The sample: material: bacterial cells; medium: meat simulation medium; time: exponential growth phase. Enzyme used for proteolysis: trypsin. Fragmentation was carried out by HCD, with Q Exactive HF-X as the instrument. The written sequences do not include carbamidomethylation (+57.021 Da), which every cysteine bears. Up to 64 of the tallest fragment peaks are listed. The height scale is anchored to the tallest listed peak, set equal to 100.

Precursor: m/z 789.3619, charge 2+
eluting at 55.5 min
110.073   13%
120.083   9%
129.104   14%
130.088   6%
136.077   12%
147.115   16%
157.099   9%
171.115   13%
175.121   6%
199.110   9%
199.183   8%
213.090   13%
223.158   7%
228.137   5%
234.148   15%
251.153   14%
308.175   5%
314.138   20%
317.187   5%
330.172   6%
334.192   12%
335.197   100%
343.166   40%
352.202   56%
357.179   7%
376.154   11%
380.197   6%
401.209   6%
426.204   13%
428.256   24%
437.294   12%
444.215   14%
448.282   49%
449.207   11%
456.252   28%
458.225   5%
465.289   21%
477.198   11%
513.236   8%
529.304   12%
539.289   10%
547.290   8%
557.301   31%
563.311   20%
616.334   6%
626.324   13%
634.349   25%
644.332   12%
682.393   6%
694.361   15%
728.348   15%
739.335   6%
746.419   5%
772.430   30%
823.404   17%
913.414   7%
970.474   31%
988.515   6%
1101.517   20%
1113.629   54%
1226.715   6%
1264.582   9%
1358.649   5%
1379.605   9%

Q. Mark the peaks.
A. imm F = 120.083, imm Y = 136.077, a2 = 171.115, y1 = 175.121, b2 = 199.110, b3 = 314.138, y5 = 547.290, y6 = 694.361, y7 = 823.404, y8 = 970.474, y9 = 1101.517, y10 = 1264.582, y11 = 1379.605

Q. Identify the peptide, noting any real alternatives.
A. TPDYMFEFAETAR
Certainty: confident, 99%

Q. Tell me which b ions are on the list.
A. b2 and b3.

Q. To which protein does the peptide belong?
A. N5-carboxyaminoimidazole ribonucleotide mutase (purE, A0A5F0MY69, Carnobacterium divergens), residues 34 to 46.

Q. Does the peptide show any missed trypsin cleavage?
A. None present.